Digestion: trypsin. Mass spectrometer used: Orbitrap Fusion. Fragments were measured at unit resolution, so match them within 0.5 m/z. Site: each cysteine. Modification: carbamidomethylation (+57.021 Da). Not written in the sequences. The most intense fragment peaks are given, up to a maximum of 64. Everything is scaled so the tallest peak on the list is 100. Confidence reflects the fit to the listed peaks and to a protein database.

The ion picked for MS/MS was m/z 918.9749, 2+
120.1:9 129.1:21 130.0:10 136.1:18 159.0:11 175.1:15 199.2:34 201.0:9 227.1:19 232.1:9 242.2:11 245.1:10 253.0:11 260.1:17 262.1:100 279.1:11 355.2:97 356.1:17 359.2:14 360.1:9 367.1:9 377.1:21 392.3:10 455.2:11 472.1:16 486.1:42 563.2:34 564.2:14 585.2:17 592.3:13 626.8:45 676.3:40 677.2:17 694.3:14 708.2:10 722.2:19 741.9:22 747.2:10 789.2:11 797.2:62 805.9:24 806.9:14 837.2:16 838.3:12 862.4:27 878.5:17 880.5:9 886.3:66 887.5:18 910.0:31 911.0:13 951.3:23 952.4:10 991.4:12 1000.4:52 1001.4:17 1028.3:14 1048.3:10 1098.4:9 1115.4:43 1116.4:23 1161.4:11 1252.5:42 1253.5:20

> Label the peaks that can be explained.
{"y1": 175.1, "y2": 262.1, "y3": 377.1, "y4": 563.2, "y5": 676.3, "y6": 789.2, "y7": 886.3, "y8": 1000.4, "y9": 1115.4, "y10": 1252.5, "y10(2+)": 626.8, "y12(2+)": 741.9, "y13(2+)": 805.9, "y14(2+)": 862.4, "b2": 227.1, "b3": 355.2, "b4": 486.1, "b5": 585.2, "b6": 722.2, "b7": 837.2, "b8": 951.3, "b9": 1048.3, "b10": 1161.4, "y2-NH3": 245.1, "a2": 199.2, "a6": 694.3, "p-H2O(2+)": 910.0, "immonium W": 159.0, "b3 M+1": 356.1, "y4 M+1": 564.2, "y5 M+1": 677.2, "y7 M+1": 887.5, "b8 M+1": 952.4, "y8 M+1": 1001.4, "y9 M+1": 1116.4, "y10 M+1": 1253.5}

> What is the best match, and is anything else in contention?
1) LIQMVHDNPILWDSR (very high, 99%)

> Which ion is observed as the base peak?
You are looking at y2 at m/z 262.1, which corresponds to the last 2 residues (SR), charge 1+.

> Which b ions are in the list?
b2, b3, b4, b5, b6, b7, b8, b9 and b10.

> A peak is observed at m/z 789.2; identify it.
For m/z 789.2, the assignment is y6: the last 6 residues (ILWDSR), charge 1+.